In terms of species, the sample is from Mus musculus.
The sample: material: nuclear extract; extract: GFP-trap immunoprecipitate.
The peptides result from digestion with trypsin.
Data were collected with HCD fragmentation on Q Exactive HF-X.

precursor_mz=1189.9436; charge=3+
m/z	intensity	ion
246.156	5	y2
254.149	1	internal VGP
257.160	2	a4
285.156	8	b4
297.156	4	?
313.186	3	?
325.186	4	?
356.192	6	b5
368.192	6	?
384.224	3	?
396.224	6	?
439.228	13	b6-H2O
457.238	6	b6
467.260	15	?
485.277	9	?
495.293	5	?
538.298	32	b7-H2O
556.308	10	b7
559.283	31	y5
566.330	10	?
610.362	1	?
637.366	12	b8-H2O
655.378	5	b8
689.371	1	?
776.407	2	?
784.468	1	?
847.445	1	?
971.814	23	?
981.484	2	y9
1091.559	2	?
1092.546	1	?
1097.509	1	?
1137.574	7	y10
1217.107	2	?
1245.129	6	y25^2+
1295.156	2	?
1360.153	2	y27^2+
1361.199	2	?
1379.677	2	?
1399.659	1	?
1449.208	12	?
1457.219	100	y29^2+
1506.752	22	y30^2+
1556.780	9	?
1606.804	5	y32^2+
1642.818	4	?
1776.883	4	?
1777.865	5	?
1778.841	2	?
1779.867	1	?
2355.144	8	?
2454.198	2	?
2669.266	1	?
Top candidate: AAAAATVVPPMVGGPPFVGPVGFGPADRGHLDSPEAR
Reliability: 0.90
PTMs: none
Mass error: -0.1 ppm
Matched intensity: 64%
Cleavages seen: 11 of 36
From protein: RNA-binding protein 42 (Rbm42, Q91V81)
Residues: 101-137
Observed mass: 3566.809 Da
Residues the ladder does not order: M11-V12, G13-D27, G29-D32, S33-E35, A36-R37